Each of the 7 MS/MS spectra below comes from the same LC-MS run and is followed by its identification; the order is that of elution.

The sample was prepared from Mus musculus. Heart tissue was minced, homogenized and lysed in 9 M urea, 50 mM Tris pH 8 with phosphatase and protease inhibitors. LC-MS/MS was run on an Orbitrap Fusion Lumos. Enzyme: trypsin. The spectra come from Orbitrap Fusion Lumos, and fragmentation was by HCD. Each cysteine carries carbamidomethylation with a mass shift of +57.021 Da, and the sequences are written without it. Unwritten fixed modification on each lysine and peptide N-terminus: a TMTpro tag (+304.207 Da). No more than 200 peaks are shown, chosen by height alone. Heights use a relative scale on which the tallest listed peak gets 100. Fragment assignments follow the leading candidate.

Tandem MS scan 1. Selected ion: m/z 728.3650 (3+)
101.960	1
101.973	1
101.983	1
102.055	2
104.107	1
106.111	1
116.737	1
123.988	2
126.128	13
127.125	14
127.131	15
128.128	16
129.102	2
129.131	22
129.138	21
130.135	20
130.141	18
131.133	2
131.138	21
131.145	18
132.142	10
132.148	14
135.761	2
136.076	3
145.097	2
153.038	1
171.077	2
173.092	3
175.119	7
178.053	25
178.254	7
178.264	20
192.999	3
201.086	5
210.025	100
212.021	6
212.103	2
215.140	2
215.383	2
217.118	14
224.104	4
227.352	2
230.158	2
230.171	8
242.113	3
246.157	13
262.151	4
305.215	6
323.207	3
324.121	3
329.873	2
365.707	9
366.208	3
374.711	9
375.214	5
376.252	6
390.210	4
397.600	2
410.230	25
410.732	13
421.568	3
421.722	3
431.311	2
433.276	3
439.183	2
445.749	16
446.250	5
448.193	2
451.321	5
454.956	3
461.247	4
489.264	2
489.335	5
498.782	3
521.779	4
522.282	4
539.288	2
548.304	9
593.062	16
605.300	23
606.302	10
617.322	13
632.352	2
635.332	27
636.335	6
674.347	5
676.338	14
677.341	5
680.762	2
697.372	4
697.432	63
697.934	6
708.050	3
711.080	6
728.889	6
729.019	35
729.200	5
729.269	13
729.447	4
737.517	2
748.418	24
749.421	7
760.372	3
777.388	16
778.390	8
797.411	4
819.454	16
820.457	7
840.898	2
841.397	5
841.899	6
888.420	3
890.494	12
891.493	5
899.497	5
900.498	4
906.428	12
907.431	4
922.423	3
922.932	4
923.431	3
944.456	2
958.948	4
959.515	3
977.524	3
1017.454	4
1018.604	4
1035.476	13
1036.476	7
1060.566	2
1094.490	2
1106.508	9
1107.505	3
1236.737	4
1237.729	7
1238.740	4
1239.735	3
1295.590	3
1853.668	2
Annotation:
- y1 +R, 175.119
- y2 +S, 262.151
- y3 +Q, 390.210
- y4 +A, 461.247
- y6 +GS, 605.300
- y7 +A, 676.338
- y8 +T, 777.388
- y9 +E, 906.428
- y10 +E, 1035.476
- y11 +A, 1106.508
- b1 +A, 376.252
- b2 +G, 433.276
- y9-H2O, 888.420
- y10-H2O, 1017.454
- b4-NH3, 617.322
- b8-NH3, 959.515
- b9-NH3, 1060.566
- imm(E), 102.055
- tag ion, 305.215
- tag reporter, 126.128
- tag reporter, 127.125
- tag reporter, 127.131
- tag reporter, 128.128
- tag reporter, 129.131
- tag reporter, 129.138
- tag reporter, 130.135
- tag reporter, 130.141
- tag reporter, 131.133
- tag reporter, 131.138
- tag reporter, 131.145
- tag reporter, 132.142
- tag reporter, 132.148
- y6 isotope, 606.302
- y7 isotope, 677.341
- y8 isotope, 778.390
- y9 isotope, 907.431
- y10 isotope, 1036.476
- y11 isotope, 1107.505
Sequence: AGNSLAASTAEETAGSAQSR - very high
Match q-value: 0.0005

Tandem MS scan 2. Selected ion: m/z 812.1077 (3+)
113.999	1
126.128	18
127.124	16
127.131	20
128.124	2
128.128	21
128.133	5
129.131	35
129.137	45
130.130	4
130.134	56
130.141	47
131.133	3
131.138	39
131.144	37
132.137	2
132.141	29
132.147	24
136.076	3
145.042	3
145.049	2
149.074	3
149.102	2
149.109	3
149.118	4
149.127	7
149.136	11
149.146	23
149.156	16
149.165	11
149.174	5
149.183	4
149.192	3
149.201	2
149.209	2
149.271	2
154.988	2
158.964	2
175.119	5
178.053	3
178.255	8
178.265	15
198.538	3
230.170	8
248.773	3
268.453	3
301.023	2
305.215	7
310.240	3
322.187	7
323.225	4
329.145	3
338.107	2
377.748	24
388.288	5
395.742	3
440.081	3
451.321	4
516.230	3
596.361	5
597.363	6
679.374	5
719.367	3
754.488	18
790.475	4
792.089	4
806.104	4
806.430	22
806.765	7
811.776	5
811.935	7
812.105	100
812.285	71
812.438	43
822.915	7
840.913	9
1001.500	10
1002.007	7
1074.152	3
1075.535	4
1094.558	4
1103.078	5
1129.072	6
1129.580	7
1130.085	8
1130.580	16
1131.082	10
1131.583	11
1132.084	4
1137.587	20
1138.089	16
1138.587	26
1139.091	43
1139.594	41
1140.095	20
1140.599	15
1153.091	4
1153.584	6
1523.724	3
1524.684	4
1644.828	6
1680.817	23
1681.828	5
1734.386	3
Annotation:
- y1 +K, 451.321
- y3 +FR, 754.488
- y3++, 377.748
- y13, 1644.828
- y13++, 822.915
- b4, 790.475
- b4++, 395.742
- b11++, 719.367
- b14 +AGD, 1680.817
- b14++, 840.913
- precursor-H2O+++, 806.104
- precursor-NH3+++, 806.430
- precursor+++, 812.105
- tag ion, 305.215
- tag reporter, 126.128
- tag reporter, 127.124
- tag reporter, 127.131
- tag reporter, 128.124
- tag reporter, 128.128
- tag reporter, 128.133
- tag reporter, 129.131
- tag reporter, 129.137
- tag reporter, 130.130
- tag reporter, 130.134
- tag reporter, 130.141
- tag reporter, 131.133
- tag reporter, 131.138
- tag reporter, 131.144
- tag reporter, 132.137
- tag reporter, 132.141
- tag reporter, 132.147
- precursor-NH3+++ isotope, 806.765
- precursor+++ isotope, 812.438
- b14 isotope, 1681.828
Sequence: SLERPSSSASMAGDFRK - high
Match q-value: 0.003

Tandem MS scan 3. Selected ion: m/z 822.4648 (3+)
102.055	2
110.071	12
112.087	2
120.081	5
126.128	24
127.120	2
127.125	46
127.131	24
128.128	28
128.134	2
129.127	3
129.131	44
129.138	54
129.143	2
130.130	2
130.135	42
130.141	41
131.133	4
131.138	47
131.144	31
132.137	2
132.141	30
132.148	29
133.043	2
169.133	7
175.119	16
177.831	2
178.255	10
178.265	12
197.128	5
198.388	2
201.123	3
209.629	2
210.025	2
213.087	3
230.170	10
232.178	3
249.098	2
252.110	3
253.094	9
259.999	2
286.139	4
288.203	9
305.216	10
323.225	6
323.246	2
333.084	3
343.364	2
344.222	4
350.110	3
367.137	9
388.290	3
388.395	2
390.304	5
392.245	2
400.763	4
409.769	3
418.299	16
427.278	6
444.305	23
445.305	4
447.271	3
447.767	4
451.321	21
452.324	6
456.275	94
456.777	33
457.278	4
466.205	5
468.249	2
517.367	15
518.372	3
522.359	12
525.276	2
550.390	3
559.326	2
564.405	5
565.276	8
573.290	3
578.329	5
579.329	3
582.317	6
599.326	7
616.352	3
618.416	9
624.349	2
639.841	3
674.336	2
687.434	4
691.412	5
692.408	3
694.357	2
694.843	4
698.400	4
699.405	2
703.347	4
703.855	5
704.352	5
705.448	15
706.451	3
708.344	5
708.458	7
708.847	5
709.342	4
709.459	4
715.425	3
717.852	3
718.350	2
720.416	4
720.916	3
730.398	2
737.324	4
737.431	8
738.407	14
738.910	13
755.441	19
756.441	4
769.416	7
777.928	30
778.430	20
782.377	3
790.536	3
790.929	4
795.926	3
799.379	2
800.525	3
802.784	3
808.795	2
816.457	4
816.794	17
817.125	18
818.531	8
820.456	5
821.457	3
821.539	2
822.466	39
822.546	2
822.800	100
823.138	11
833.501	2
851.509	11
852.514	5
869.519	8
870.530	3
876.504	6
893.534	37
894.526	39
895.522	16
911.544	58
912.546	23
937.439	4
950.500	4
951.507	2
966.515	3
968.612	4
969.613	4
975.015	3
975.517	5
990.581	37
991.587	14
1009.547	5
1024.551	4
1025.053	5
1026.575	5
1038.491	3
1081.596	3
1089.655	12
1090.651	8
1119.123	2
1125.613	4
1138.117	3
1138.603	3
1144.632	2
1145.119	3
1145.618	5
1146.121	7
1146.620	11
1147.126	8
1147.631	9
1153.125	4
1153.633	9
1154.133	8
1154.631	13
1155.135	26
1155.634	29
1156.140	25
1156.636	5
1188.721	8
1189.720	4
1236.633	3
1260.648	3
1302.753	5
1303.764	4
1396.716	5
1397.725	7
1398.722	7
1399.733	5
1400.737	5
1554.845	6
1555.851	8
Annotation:
- y1 +R, 175.119
- y2 +L, 288.203
- y3 +R, 444.305
- y5 +GD, 616.352
- y6 +V, 715.425
- y8 +PV, 911.544
- y8++, 456.275
- y9 +D, 1026.575
- y10++ +H, 582.317
- y13++ +VVN, 738.407
- y14++ +D, 795.926
- y18++, 975.015
- y19++ +V, 1024.551
- b1 +L, 418.299
- b2 +V, 517.367
- b3 +T, 618.416
- b4 +S, 705.448
- b5 +I, 818.531
- b7 +GD, 990.581
- b8 +V, 1089.655
- b9 +V, 1188.721
- b10 +N, 1302.753
- b11++ +H, 720.416
- b12 +D, 1554.845
- b12++, 777.928
- y3-NH3, 427.278
- y5-NH3, 599.326
- y6-NH3, 698.400
- y8-H2O, 893.534
- y8-NH3, 894.526
- y8-H2O++, 447.271
- y8-NH3++, 447.767
- y9-NH3, 1009.547
- y11-NH3, 1260.648
- b4-H2O, 687.434
- b5-H2O, 800.525
- b12-NH3++, 769.416
- a1, 390.304
- a5, 790.536
- precursor-H2O+++, 816.457
- precursor-NH3+++, 816.794
- precursor+++, 822.466
- internal-PV-CO, 169.133
- internal-PV, 197.128
- internal-VT, 201.123
- internal-DP, 213.087
- internal-NH, 252.110
- internal-HD, 253.094
- internal-IGD, 286.139
- internal-NHD, 367.137
- internal-VNHD, 466.205
- internal-PVVGD, 468.249
- internal-PVVGDR, 624.349
- imm(H), 110.071
- imm(R-NH3), 112.087
- tag ion, 305.216
- tag reporter, 126.128
- tag reporter, 127.120
- tag reporter, 127.125
- tag reporter, 127.131
- tag reporter, 128.128
- tag reporter, 128.134
- tag reporter, 129.127
- tag reporter, 129.131
- tag reporter, 129.138
- tag reporter, 129.143
- tag reporter, 130.130
- tag reporter, 130.135
- tag reporter, 130.141
- tag reporter, 131.133
- tag reporter, 131.138
- tag reporter, 131.144
- tag reporter, 132.137
- tag reporter, 132.141
- tag reporter, 132.148
- y3 isotope, 445.305
- y8++ isotope, 456.777
- y8++ 2nd isotope, 457.278
- b2 isotope, 518.372
- y6-NH3 isotope, 699.405
- b4 isotope, 706.451
- b11++ isotope, 720.916
- y13++ isotope, 738.910
- b12++ isotope, 778.430
- precursor-NH3+++ isotope, 817.125
- precursor+++ isotope, 822.800
- precursor+++ 2nd isotope, 823.138
- y8-NH3 isotope, 895.522
- y8 isotope, 912.546
- y18++ isotope, 975.517
- b7 isotope, 991.587
- y19++ isotope, 1025.053
- b8 isotope, 1090.651
- b9 isotope, 1189.720
- b10 isotope, 1303.764
- b12 isotope, 1555.851
Sequence: LVTSIGDVVNHDPVVGDRLR - very high
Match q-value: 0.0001

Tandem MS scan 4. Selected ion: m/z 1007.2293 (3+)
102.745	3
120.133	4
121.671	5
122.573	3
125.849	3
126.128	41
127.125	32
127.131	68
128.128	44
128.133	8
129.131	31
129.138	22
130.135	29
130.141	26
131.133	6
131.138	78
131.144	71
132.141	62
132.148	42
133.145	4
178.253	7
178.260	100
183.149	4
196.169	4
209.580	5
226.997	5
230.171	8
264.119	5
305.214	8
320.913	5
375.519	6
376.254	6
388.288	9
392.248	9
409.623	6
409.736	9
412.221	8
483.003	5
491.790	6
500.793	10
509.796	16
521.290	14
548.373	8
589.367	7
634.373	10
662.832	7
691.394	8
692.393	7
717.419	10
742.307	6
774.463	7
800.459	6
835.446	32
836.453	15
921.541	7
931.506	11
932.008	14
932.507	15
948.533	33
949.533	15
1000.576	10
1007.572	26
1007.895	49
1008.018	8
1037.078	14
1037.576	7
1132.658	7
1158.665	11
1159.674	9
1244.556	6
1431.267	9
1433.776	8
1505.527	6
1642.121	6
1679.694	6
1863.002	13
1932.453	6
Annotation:
- y2 +PK, 548.373
- y4 +PE, 774.463
- y14++, 931.506
- b1 +S, 392.248
- b2 +E, 521.290
- b3 +L, 634.373
- b4 +G, 691.394
- b6 +SG, 835.446
- b7 +L, 948.533
- b9 +PL, 1158.665
- tag ion, 305.214
- tag reporter, 126.128
- tag reporter, 127.125
- tag reporter, 127.131
- tag reporter, 128.128
- tag reporter, 128.133
- tag reporter, 129.131
- tag reporter, 129.138
- tag reporter, 130.135
- tag reporter, 130.141
- tag reporter, 131.133
- tag reporter, 131.138
- tag reporter, 131.144
- tag reporter, 132.141
- tag reporter, 132.148
- tag reporter, 133.145
- b4 isotope, 692.393
- b6 isotope, 836.453
- y14++ isotope, 932.008
- y14++ 2nd isotope, 932.507
- b7 isotope, 949.533
- b9 isotope, 1159.674
Sequence: SELGSGLPLPSMSTSEVLRPEPK - high
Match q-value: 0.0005

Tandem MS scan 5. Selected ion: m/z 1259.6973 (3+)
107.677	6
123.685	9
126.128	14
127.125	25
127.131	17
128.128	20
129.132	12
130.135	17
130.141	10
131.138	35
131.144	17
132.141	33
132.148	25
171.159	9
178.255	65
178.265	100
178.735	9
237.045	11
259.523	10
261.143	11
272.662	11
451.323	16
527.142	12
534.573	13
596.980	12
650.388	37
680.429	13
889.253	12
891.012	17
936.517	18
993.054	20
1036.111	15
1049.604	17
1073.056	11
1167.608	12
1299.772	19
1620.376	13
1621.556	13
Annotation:
- y1 +K, 451.323
- y3 +TQ, 680.429
- y7, 1167.608
- b6, 1299.772
- b6++, 650.388
- b11++, 936.517
- b12++ +L, 993.054
- b13++ +I, 1049.604
- tag reporter, 126.128
- tag reporter, 127.125
- tag reporter, 127.131
- tag reporter, 128.128
- tag reporter, 129.132
- tag reporter, 130.135
- tag reporter, 130.141
- tag reporter, 131.138
- tag reporter, 131.144
- tag reporter, 132.141
- tag reporter, 132.148
Sequence: VNKHPDPTTLCLIAAEAGLTEEQTQK - high
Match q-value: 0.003

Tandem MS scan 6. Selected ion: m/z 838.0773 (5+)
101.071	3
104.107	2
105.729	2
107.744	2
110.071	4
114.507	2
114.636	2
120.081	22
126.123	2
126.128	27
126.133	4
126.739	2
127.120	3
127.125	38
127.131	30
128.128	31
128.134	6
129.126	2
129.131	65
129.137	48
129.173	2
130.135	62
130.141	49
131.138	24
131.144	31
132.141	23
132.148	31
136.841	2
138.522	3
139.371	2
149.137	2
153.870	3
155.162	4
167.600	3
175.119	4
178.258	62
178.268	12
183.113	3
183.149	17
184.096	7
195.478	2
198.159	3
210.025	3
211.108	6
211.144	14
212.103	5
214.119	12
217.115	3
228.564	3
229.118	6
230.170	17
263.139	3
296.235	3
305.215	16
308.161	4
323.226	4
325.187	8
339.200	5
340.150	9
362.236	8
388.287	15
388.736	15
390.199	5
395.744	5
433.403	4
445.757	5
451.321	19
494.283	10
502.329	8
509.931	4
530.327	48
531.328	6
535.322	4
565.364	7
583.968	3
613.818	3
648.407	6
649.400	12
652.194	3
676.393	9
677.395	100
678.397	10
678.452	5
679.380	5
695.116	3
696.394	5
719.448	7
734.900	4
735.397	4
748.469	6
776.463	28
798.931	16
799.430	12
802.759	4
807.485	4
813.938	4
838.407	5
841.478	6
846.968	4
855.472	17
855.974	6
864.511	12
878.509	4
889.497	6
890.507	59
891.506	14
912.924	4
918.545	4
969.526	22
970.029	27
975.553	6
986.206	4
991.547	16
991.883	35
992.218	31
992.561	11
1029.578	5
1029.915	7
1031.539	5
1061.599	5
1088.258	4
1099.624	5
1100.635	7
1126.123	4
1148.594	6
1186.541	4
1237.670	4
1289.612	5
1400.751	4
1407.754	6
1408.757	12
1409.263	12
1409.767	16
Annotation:
- y1 +K, 451.321
- y2 +N, 565.364
- y3 +L, 678.452
- y4 +E, 807.485
- y5 +G, 864.511
- y14+++, 878.509
- y17+++ +PEN, 991.883
- y18+++ +I, 1029.578
- y20+++ +PL, 1099.624
- b1 +G, 362.236
- b3 +PA, 530.327
- b4 +F, 677.395
- b5 +V, 776.463
- b6 +N, 890.507
- b8 +PL, 1100.635
- a3, 502.329
- a4, 649.400
- a5, 748.469
- internal-PL-CO, 183.149
- internal-PL, 211.144
- internal-NP, 212.103
- internal-VN, 214.119
- internal-NPL, 325.187
- internal-ELF, 390.199
- internal-ENK, 676.393
- internal-PENKEE, 1031.539
- imm(Q), 101.071
- imm(F), 120.081
- tag ion, 305.215
- tag reporter, 126.123
- tag reporter, 126.128
- tag reporter, 126.133
- tag reporter, 127.120
- tag reporter, 127.125
- tag reporter, 127.131
- tag reporter, 128.128
- tag reporter, 128.134
- tag reporter, 129.126
- tag reporter, 129.131
- tag reporter, 129.137
- tag reporter, 130.135
- tag reporter, 130.141
- tag reporter, 131.138
- tag reporter, 131.144
- tag reporter, 132.141
- tag reporter, 132.148
- b3 isotope, 531.328
- b4 isotope, 678.397
- b6 isotope, 891.506
- y17+++ isotope, 992.218
- y17+++ 2nd isotope, 992.561
- y18+++ isotope, 1029.915
Sequence: GPAFVNPLIPENKEEEELFKQGELNK - very high
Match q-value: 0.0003

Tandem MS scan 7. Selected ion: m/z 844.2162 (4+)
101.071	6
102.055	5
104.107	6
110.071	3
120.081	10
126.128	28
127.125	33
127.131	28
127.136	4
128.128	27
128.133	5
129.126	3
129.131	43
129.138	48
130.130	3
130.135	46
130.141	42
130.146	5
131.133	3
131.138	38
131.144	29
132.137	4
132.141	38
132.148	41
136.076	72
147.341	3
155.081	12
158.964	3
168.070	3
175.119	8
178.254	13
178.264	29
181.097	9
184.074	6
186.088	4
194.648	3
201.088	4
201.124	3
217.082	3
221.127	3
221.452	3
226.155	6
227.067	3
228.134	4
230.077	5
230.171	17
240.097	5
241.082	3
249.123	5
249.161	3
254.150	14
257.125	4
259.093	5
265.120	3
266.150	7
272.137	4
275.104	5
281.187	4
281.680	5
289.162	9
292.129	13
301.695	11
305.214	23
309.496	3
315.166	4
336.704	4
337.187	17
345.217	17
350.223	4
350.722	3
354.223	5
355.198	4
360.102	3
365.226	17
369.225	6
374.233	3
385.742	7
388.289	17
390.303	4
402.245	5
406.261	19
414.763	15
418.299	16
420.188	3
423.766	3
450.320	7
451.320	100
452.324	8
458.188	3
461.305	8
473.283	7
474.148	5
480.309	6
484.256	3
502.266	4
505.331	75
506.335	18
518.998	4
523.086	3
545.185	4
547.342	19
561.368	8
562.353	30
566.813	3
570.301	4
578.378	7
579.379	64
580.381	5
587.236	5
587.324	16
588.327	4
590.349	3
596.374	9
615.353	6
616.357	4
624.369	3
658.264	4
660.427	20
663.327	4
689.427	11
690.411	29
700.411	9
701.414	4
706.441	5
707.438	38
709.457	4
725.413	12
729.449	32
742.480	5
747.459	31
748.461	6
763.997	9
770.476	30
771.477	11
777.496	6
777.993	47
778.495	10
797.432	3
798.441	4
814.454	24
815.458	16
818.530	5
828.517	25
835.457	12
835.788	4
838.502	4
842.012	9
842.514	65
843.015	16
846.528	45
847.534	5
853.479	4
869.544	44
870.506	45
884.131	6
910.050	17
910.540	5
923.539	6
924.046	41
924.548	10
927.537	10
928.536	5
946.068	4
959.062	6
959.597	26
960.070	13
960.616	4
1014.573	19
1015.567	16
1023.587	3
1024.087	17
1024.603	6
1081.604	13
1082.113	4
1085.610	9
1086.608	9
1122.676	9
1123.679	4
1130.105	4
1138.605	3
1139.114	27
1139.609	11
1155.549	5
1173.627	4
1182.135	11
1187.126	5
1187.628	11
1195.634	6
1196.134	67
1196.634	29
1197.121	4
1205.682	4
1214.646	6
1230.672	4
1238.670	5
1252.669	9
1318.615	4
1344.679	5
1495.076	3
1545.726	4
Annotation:
- y1 +K, 451.320
- y2 +Q, 579.379
- y3 +Q, 707.438
- y3++, 354.223
- y4 +Y, 870.506
- b1 +L, 418.299
- b2 +E, 547.342
- b3 +L, 660.427
- b4 +S, 747.459
- b5 +V, 846.528
- b7 +LY, 1122.676
- b8++ +K, 777.993
- b9++ +E, 842.514
- b10++ +Y, 924.046
- b12++ +AE, 1024.087
- b13++ +D, 1081.604
- b14++ +D, 1139.114
- b15++ +N, 1196.134
- b16++ +I, 1252.669
- y2-H2O, 561.368
- y2-NH3, 562.353
- y2-NH3++, 281.680
- y3-H2O, 689.427
- y3-NH3, 690.411
- y4-NH3, 853.479
- y7-NH3, 1195.634
- b4-H2O, 729.449
- b5-H2O, 828.517
- b14-H2O++, 1130.105
- b15-H2O++, 1187.126
- b15-NH3++, 1187.628
- a1, 390.303
- a5, 818.530
- internal-AE, 201.088
- internal-LS, 201.124
- internal-NI, 228.134
- internal-DN, 230.077
- internal-QQ, 257.125
- internal-YQ, 292.129
- internal-EDD, 360.102
- internal-YQQ, 420.188
- internal-DDNI, 458.188
- internal-EDDN, 474.148
- internal-YK, 596.374
- internal-LYK, 709.457
- internal-YKE, 725.413
- internal-LYKE, 838.502
- imm(Q), 101.071
- imm(E), 102.055
- imm(Y), 136.076
- tag ion, 305.214
- tag reporter, 126.128
- tag reporter, 127.125
- tag reporter, 127.131
- tag reporter, 127.136
- tag reporter, 128.128
- tag reporter, 128.133
- tag reporter, 129.126
- tag reporter, 129.131
- tag reporter, 129.138
- tag reporter, 130.130
- tag reporter, 130.135
- tag reporter, 130.141
- tag reporter, 130.146
- tag reporter, 131.133
- tag reporter, 131.138
- tag reporter, 131.144
- tag reporter, 132.137
- tag reporter, 132.141
- tag reporter, 132.148
- y1 isotope, 452.324
- y2 isotope, 580.381
- b4 isotope, 748.461
- b8++ isotope, 778.495
- b9++ isotope, 843.015
- b5 isotope, 847.534
- b10++ isotope, 924.548
- b13++ isotope, 1082.113
- b7 isotope, 1123.679
- b14++ isotope, 1139.609
- b15++ isotope, 1196.634
Sequence: LELSVLYKEYAEDDNIYQQK - very high
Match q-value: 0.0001
Likely interfering peptide: TVPPAVPGVTFLSGGQSEEEASLNLNAINR/4 at m/z 843.70, with y1 175.119, y2 289.162, y3 402.245, y4 473.283, b2 505.331, y5 587.324, y6 700.411, b5 770.476, y7 814.454, b6 869.544, y8 927.537, y9 1014.573, y10 1085.610, y11 1214.646